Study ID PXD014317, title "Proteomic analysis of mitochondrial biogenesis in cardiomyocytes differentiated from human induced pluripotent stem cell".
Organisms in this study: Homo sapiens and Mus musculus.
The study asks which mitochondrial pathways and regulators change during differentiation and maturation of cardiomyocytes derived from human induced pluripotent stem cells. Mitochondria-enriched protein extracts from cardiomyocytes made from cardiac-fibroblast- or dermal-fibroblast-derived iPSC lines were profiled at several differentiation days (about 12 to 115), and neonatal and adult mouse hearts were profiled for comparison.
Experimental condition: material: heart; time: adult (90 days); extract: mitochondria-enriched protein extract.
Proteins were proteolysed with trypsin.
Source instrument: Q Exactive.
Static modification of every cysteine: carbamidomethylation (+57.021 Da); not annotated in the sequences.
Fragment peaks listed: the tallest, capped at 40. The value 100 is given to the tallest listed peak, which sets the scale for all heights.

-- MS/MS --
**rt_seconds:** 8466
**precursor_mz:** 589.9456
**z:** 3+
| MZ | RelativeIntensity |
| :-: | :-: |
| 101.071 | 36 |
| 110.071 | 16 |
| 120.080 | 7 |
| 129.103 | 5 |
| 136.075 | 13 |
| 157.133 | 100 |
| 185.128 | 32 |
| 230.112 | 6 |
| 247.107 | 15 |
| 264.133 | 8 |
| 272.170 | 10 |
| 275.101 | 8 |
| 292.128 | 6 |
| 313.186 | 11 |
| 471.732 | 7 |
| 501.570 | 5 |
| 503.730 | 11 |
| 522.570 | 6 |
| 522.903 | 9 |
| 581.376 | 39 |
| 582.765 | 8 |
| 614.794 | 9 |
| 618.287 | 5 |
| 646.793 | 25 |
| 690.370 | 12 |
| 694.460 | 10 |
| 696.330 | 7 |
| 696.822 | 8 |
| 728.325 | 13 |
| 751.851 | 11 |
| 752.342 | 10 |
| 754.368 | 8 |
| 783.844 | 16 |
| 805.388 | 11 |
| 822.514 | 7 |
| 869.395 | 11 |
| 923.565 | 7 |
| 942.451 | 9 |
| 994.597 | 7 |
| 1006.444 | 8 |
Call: AIQYGASAHDWM[Oxidation]FRV (very high, 99%)
Theoretical neutral mass: 1766.8199 Da
Error: -2.8 ppm
Share of listed intensity explained: 69%
Bond coverage: 8 of 14
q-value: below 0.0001
Protein match: Branched-chain-amino-acid aminotransferase, mitochondrial (Bcat2, O35855)
Residues: 379-393
Organism: Mus musculus
Observed mass: 1766.815 Da
Annotated peaks: 754.368 is y5; 869.395 is y6; 1006.444 is y7; 503.730 is y7(2+); 582.765 is y9(2+); 618.287 is y10(2+); 646.793 is y11(2+); 728.325 is y12(2+); 185.128 is b2; 313.186 is b3; 690.370 is y5-64; 942.451 is y7-64; 471.732 is y7-64(2+); 614.794 is y11-64(2+); 696.330 is y12-64(2+); 783.844 is y13-17(2+); 157.133 is a2; 230.112 is int. ASA; 264.133 is int. QY-28; 292.128 is int. QY; 101.071 is immonium Q; 110.071 is immonium H; 120.080 is immonium F; 136.075 is immonium Y
Probably mixed in: ALATQLPVIPR, 2+, precursor 589.86. Ions: 272.170 is y2; 581.376 is y5; 694.460 is y6; 822.514 is y7; 923.565 is y8; 994.597 is y9